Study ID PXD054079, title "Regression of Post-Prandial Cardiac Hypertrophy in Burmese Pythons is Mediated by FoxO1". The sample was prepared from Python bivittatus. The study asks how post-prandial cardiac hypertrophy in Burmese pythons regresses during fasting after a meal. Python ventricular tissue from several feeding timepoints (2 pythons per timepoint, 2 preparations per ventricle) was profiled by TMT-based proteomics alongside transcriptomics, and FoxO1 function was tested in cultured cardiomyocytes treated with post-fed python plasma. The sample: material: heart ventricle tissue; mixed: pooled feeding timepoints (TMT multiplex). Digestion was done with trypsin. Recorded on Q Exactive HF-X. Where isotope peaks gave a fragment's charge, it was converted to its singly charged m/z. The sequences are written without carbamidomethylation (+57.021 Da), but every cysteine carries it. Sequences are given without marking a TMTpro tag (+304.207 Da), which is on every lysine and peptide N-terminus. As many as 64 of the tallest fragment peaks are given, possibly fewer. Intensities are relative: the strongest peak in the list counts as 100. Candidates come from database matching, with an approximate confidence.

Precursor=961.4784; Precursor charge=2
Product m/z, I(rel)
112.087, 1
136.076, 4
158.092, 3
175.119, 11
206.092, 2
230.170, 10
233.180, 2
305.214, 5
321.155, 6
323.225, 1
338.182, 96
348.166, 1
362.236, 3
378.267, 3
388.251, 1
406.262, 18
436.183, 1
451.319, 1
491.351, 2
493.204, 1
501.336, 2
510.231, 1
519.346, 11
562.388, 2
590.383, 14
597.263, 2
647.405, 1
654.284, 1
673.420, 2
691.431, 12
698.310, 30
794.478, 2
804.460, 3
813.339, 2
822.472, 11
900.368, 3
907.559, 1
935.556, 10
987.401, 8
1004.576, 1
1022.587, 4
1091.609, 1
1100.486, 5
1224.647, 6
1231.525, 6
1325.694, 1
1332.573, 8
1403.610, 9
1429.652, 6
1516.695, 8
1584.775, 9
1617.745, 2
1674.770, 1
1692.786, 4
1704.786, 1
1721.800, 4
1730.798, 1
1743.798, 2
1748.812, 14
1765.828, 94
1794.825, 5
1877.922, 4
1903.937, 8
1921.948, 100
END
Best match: TLATMISSDTSGDYR - 99%
Formula: C74[13C]7H133N19[15N]2O30S
Backbone bonds with an ion: 13 of 14
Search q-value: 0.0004
From protein: Annexin (ANXA7, A0A9F2REH5)
Species: Python bivittatus
Precursor neutral mass: 1920.942 Da
Residues whose order the peaks leave open: G12-D13
Peaks accounted for: y1 +R = 175.12; y2 +Y = 338.18; y4 +GD = 510.23; y5 +S = 597.26; y6 +T = 698.31; y7 +D = 813.34; y8 +S = 900.37; y9 +S = 987.40; y10 +I = 1100.49; y11 +M = 1231.53; y12 +T = 1332.57; y13 +A = 1403.61; y14 +L = 1516.70; b1 +T = 406.26; b2 +L = 519.35; b3 +A = 590.38; b4 +T = 691.43; b5 +M = 822.47; b6 +I = 935.56; b7 +S = 1022.59; b9 +SD = 1224.65; b10 +T = 1325.69; b13 +SGD = 1584.78; y1-NH3 = 158.09; y2-NH3 = 321.16; y3-NH3 = 436.18; y4-NH3 = 493.20; b2-H2O = 501.34; b4-H2O = 673.42; b5-H2O = 804.46; b7-H2O = 1004.58; b8-H2O = 1091.61; a1 = 378.27; a2 = 491.35; a3 = 562.39; a5 = 794.48; a6 = 907.56; parent = 1921.95; imm(R-NH3) = 112.09; imm(Y) = 136.08; whole tag = 305.21